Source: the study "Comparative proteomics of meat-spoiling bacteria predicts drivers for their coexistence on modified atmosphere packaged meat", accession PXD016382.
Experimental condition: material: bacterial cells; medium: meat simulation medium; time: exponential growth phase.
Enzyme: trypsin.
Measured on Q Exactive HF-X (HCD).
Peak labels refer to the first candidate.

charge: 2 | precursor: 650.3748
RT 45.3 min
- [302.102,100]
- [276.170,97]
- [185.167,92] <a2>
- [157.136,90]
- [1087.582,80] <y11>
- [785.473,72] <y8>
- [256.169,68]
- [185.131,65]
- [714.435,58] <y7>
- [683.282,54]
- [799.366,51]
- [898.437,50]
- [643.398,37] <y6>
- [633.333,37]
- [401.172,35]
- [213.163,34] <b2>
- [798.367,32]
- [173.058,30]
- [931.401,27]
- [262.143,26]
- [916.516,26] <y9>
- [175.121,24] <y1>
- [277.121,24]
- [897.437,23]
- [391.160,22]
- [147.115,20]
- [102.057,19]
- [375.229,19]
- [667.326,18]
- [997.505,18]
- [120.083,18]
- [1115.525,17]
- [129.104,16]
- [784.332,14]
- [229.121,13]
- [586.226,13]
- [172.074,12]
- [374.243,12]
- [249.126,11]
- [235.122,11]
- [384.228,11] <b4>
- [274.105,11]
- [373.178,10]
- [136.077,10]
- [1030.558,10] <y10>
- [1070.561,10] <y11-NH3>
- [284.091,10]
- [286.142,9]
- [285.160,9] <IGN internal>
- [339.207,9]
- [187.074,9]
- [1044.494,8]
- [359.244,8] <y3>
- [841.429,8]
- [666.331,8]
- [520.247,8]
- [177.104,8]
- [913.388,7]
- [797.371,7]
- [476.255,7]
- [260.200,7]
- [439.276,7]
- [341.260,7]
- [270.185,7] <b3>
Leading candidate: VIGNMAAGNIAIR
Probability correct: 99%
Elemental formula: C55H98N18O16S | Calculated mass: 1298.7129 Da | Cleavages seen: 8 of 12 | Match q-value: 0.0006 | Precursor neutral mass: 1298.735 Da